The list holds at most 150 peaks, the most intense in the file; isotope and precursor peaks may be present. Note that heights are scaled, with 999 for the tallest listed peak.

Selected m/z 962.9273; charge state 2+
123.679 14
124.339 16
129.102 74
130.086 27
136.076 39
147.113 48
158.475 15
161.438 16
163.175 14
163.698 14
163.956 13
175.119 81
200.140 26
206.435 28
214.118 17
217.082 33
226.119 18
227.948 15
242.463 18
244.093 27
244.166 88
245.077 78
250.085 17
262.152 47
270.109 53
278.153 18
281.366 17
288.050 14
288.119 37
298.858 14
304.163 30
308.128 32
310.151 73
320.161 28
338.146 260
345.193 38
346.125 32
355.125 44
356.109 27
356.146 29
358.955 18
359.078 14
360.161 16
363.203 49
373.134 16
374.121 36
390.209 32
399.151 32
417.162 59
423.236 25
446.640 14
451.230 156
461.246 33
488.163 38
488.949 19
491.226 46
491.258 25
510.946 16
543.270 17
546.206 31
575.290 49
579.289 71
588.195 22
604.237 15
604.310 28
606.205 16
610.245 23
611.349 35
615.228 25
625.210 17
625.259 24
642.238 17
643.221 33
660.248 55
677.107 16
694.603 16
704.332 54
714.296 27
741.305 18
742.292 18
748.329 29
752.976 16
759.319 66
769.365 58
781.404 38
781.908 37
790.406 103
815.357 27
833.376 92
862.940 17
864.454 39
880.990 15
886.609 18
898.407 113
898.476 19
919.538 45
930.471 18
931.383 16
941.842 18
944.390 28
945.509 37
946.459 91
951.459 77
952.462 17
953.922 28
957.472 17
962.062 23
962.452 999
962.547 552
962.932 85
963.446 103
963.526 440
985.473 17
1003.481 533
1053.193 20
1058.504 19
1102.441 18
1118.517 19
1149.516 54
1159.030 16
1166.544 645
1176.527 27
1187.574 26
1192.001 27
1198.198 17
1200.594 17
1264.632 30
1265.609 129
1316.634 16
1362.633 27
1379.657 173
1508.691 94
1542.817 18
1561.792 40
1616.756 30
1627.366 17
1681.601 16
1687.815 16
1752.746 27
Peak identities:
ion	m/z
y10	1166.544
y9	1003.481
y12	1379.657
y11	1265.609
y13	1508.691
y7	833.376
y8	946.459
p^2+	962.932
y1	175.119
internal DE	245.077
b7	759.319
b4	417.162
b6	660.248
y6	704.332
y10-NH3	1149.516
b3-H2O	270.109
y5	575.290
y2	262.152
internal EEN-H2O	355.125
Imm-Y	136.076
internal DEEN	488.163
b3	288.119
internal DEE	374.121
b6-NH3	643.221
y4	461.246
internal TD	217.082
y3	390.209
b4-H2O	399.151
internal TDE	346.125
b5	546.206
p-H2O^2+	953.922
internal VYG	320.161
y12-NH3	1362.633
internal EN	244.093
internal DEE-H2O	356.109
y7-H2O	815.357
b7-NH3	742.292
b7-H2O	741.305
internal NV	214.118
b6-H2O	642.238
y9-H2O	985.473
internal EEN	373.134
Rank 1: ATDEENVYGLEENAQSR [confident]
Matched intensity: 38% | Bonds covered: 14 of 16 | From protein: GTPase IMAP family member 1 (GIMAP1, Q8WWP7) | Position in protein: 7-23 | Taxon: Homo sapiens | Order taken from the database: A1-D3

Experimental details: Organism: Homo sapiens. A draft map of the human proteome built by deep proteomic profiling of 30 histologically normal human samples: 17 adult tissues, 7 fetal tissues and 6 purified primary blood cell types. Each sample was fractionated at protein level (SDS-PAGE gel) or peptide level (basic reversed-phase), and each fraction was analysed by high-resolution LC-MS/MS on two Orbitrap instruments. Sample conditions: clinical group: histologically normal; time: adult; material: natural killer cells; extract: basic reversed-phase peptide fractionation; method: basic reversed-phase fractionation, LTQ Orbitrap Elite; fraction: 03. Fragmentation = HCD.